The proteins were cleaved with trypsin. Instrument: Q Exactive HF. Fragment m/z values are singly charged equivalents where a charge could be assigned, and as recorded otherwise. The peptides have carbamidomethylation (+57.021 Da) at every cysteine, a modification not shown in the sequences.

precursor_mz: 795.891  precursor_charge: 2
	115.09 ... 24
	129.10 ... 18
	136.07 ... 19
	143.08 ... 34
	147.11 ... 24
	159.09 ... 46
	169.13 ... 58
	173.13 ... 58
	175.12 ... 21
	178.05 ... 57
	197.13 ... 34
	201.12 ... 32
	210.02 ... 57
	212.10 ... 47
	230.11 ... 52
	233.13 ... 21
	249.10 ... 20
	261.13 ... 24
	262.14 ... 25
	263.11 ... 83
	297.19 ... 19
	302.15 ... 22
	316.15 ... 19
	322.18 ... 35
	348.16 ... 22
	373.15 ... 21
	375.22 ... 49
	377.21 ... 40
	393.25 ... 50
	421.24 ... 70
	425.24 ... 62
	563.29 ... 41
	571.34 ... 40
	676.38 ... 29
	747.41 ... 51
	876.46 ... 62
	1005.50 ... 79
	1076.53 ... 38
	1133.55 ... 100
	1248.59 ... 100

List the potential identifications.
AASLDGAEEALWTTR
Posterior probability: 0.99

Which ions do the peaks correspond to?
* 1133.55 = y(10)
* 1248.59 = y(11)
* 1005.50 = y(8)
* 876.46 = y(7)
* 173.13 = int SL-CO
* 230.11 = b(3)
* 747.41 = y(6)
* 212.10 = b(3)-H2O
* 159.09 = imm. W
* 563.29 = y(4)
* 377.21 = y(3)
* 1076.53 = y(9)
* 143.08 = b(2)
* 201.12 = int SL
* 676.38 = y(5)
* 115.09 = a(2)
* 175.12 = y(1)
* 316.15 = int SLD

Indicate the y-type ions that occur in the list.
y1, y3, y4, y5, y6, y7, y8, y9, y10 and y11.

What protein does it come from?
Long-chain-fatty-acid--CoA ligase ACSBG1 (Acsbg1, Q99PU5), residues 68 to 82.